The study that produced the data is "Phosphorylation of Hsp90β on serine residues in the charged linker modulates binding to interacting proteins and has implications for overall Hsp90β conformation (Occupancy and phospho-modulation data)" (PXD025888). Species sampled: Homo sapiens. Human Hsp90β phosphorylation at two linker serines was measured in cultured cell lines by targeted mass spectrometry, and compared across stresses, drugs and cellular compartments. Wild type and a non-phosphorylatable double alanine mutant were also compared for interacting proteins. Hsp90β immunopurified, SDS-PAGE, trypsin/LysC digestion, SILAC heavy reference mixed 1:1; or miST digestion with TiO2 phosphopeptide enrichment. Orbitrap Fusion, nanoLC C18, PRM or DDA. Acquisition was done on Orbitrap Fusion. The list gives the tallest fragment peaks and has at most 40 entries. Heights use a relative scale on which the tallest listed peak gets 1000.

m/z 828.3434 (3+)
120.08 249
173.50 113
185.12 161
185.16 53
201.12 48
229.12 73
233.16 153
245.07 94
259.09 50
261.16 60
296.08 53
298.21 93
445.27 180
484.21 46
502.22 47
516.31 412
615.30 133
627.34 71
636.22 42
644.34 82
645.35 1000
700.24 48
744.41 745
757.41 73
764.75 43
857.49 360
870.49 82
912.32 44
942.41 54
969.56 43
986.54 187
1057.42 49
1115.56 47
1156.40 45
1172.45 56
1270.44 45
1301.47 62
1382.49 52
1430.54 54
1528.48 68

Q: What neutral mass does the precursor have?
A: That works out to 2482.008 Da: (m/z − 1.00728) × 3.

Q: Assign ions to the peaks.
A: 185.12 is y1 +R(+10); 298.21 is y2 +L; 445.27 is y3 +F; 516.31 is y4 +A; 645.35 is y5 +E; 744.41 is y6 +V; 857.49 is y7 +L; 986.54 is y8 +E; 1115.56 is y9 +E; 942.41 is y15++; 261.16 is b2 +FL; 627.34 is y5-H2O; 502.22 is b5-H3PO4; 615.30 is b6-H3PO4; 1270.44 is b11-H3PO4; 1528.48 is b13-H3PO4; 233.16 is a2; 201.12 is internal DL-CO; 229.12 is internal DL; 245.07 is internal ED; 259.09 is internal EE; 120.08 is F immonium

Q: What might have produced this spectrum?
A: FLGS(ph)DLES(ph)EDDEELVEAFLR(+10) 0.99